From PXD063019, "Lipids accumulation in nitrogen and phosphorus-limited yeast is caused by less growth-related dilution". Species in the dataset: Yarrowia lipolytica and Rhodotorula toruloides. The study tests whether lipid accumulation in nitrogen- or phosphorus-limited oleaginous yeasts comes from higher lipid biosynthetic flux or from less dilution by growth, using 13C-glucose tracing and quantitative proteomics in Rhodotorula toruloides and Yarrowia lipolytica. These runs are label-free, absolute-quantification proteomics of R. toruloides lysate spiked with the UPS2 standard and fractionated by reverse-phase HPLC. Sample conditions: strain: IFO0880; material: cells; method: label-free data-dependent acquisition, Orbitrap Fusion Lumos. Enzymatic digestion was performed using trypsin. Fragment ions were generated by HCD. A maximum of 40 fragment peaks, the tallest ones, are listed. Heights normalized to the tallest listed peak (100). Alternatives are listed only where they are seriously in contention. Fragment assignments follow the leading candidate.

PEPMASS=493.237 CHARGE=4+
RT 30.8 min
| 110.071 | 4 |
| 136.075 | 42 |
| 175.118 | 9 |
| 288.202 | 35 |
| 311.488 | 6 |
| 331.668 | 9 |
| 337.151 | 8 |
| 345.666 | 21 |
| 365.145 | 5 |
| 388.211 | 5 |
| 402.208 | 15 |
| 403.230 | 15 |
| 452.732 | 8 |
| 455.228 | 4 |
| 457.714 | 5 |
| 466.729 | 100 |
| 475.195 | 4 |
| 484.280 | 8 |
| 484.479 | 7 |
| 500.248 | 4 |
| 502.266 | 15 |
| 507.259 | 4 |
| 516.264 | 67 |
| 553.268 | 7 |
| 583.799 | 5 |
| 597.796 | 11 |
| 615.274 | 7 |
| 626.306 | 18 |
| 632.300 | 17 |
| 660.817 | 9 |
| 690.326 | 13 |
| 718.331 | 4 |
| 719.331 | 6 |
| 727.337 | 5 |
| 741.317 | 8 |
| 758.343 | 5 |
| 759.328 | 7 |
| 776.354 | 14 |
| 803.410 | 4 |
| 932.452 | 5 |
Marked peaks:
y1 +R: 175.118
y2 +L: 288.202
y3 +D: 403.230
y5 +DN: 632.300
y6 +S: 719.331
y7 +G: 776.354
b4: 553.268
b5 +H: 690.326
b5 2+: 345.666
b6 +I: 803.410
b6 2+: 402.208
b7 +E: 932.452
b7 2+: 466.729
b7 3+: 311.488
b8 2+ +V: 516.264
b9 2+ +Y: 597.796
b10 2+ +G: 626.306
b12 2+ +SD: 727.337
y4-NH3: 500.248
y5-NH3: 615.274
y7-H2O: 758.343
y7-NH3: 759.328
b5-NH3 2+: 337.151
b8-H2O 2+: 507.259
b11-H2O 2+: 660.817
b12-H2O 2+: 718.331
Imm-H: 110.071
Imm-Y: 136.075
Rank 1: RHMQHIEVYGSDNDLR
Reliability: almost certain, 99%
Molecular formula: C82H128N28O27S; Share of listed intensity explained: 85%; Bonds covered: 12 of 15; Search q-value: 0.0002; Residues whose order the peaks leave open: R1-Q4